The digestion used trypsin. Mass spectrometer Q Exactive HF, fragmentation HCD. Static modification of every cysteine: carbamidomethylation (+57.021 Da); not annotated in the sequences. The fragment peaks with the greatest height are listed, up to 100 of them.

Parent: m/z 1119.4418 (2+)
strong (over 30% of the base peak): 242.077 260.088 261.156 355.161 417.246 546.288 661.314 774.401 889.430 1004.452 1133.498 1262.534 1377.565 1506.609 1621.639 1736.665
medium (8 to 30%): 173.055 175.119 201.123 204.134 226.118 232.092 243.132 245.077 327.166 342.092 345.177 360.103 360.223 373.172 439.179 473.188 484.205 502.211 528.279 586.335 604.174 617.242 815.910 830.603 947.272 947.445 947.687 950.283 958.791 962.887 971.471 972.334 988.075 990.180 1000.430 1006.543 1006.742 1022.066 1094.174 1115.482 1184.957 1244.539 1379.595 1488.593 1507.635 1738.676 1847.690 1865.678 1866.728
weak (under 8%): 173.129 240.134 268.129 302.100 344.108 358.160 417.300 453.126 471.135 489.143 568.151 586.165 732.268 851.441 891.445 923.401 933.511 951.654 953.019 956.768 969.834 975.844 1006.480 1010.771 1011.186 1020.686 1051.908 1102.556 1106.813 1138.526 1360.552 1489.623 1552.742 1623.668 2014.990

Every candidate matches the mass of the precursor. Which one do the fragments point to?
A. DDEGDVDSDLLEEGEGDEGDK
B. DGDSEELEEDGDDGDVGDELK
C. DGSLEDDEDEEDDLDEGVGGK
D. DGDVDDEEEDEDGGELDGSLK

Option: C; peptide: DGSLEDDEDEEDDLDEGVGGK. Ion types: b and y; matched: 1 for A, 2 for B, 21 for C and 3 for D.

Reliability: very strong, 99%
Labelled peaks:
204.13,y2
261.16,y3
360.22,y4
417.25,y5
546.29,y6
661.31,y7
774.40,y8
889.43,y9
1004.45,y10
1133.50,y11
1262.53,y12
1377.57,y13
1506.61,y14
1621.64,y15
1736.67,y16
173.06,b2
260.09,b3
373.17,b4
502.21,b5
617.24,b6
732.27,b7
528.28,y6-H2O
1115.48,y11-H2O
1244.54,y12-H2O
1488.59,y14-H2O
1847.69,y17-H2O
242.08,b3-H2O
355.16,b4-H2O
484.21,b5-H2O
232.09,a3
345.18,a4
173.13,SL-CO internal
201.12,SL internal
243.13,LE internal
245.08,ED internal
302.10,DEG internal
342.09,EDD-H2O internal
358.16,LED internal
360.10,EDD internal
473.19,LEDD internal
489.14,EDDE internal